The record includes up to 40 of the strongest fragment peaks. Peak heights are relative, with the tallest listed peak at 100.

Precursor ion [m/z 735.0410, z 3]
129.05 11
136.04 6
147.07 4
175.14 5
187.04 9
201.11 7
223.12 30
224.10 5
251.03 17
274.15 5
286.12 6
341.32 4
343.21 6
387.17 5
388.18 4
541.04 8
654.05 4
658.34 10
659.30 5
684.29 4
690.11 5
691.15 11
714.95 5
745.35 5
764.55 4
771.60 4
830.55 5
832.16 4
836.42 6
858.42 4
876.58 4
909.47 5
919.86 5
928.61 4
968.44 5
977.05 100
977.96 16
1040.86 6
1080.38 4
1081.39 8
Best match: HIPLAPGSDWRDLPNMEVR [0.99]
Modifications: none; Chemical formula: C97H151N29O28S; Calculated mass: 2202.1004 Da; Intensity explained: 52%; Backbone bonds with an ion: 8 of 18; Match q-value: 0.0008; Residues the ladder does not order: H1-I2, L4-A5, P6-S8, D9-D12, P14-E17
Peak labels:
y1: 175.14
y2: 274.15
y6: 745.35
y7: 858.42
y14 2+: 836.42
y16 2+: 928.61
y17 2+: 977.05
b2: 251.03
b8 2+: 387.17
a2: 223.12
y10 2+ or a7: 658.34

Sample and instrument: Sample species: Xenopus laevis. Conditions of this sample: material: egg extract; extract: biotinylated H3.3 N-terminal tail peptide pull-down, streptavidin beads. The sample was digested using trypsin. The fragmentation method was HCD, and the measurements were made on Orbitrap Fusion. Fragment m/z values are accurate only to about 0.5.